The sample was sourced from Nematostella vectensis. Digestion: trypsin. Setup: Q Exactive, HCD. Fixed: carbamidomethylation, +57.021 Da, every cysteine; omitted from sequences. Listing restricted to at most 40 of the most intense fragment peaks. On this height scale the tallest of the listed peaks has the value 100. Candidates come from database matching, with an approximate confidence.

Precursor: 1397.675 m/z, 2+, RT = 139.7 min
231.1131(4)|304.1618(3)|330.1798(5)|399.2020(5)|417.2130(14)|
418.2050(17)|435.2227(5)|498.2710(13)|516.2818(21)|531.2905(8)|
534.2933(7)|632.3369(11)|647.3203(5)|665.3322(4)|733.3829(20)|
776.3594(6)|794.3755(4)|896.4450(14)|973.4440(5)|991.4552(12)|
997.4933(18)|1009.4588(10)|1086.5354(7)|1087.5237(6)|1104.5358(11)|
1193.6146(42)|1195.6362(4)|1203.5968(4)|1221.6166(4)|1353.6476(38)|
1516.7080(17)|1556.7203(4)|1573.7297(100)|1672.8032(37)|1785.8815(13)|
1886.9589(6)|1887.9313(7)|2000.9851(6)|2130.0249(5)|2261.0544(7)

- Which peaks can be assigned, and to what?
  y2 +ER: 304.16
y3 +N: 418.21
y4 +L: 531.29
y5 +T: 632.34
y6 +T: 733.38
y7 +Y: 896.45
y8 +T: 997.49
y10 +PV: 1193.61
y11 +C: 1353.65
y12 +Y: 1516.71
y13 +G: 1573.73
y14 +V: 1672.80
y15 +L: 1785.88
y17 +NT: 2000.99
y18 +E: 2130.02
y19 +M: 2261.05
b4: 435.22
b5 +V: 534.29
b6 +M: 665.33
b7 +E: 794.38
b9 +NT: 1009.46
b11 +LV: 1221.62
b4-H2O: 417.21
b5-H2O: 516.28
b6-H2O: 647.32
b7-H2O: 776.36
b9-H2O: 991.46
b10-H2O: 1104.54
b11-H2O: 1203.60

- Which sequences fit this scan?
  SVFTVMENTLVGYCPVTYTTLNER (confident)

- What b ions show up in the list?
  b4, b5, b6, b7, b9 and b11.

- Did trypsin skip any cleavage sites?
  No, none.

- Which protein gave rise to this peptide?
  Vitellogenin (NEMVEDRAFT_v1g205229, A7S177), residues 222 to 245.